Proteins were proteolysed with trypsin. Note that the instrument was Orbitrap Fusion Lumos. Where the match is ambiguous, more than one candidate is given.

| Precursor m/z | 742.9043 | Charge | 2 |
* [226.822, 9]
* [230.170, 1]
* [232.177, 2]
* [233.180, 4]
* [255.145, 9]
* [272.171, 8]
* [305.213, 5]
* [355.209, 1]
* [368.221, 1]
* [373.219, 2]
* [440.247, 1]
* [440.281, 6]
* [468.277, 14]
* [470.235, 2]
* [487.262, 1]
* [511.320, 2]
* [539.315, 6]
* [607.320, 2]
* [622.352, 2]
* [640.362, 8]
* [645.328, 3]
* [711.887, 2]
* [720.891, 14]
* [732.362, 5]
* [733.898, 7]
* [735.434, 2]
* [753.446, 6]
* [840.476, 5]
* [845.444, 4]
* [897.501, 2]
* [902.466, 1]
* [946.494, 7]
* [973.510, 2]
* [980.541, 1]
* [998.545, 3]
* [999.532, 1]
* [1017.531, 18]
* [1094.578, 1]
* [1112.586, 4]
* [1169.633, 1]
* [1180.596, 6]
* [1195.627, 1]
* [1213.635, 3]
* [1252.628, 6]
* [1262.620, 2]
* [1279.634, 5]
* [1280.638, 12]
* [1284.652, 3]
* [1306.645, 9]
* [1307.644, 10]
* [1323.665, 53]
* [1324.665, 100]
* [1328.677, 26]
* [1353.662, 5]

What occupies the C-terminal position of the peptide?
Arginine (R)

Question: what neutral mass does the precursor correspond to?
Using (m/z − 1.00728) × 2, the mass is 1483.794 Da.

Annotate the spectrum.
272.171 = y2+ +PR, 373.219 = y3+ +T, 487.262 = y4+ +N, 645.328 = y6+ +GT, 732.362 = y7+ +S, 845.444 = y8+ +L, 946.494 = y9+ +T, 1017.531 = y10+ +A, 468.277 = b1+ +[+304.2071]-Y, 539.315 = b2+ +A, 640.362 = b3+ +T, 753.446 = b4+ +L, 840.476 = b5+ +S, 897.501 = b6+ +G, 998.545 = b7+ +T, 1112.586 = b8+ +N, 1213.635 = b9+ +T, 255.145 = y2-NH3+, 355.209 = y3-H2O+, 470.235 = y4-NH3+, 622.352 = b3-H2O+, 735.434 = b4-H2O+, 980.541 = b7-H2O+, 1094.578 = b8-H2O+, 1195.627 = b9-H2O+, 440.281 = a1+, 511.320 = a2+, 733.898 = precursor-H2O++, 305.213 = intact tag

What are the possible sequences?
[+304.2071]-YATLSGTNTPR - 99%

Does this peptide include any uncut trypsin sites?
Count: 0.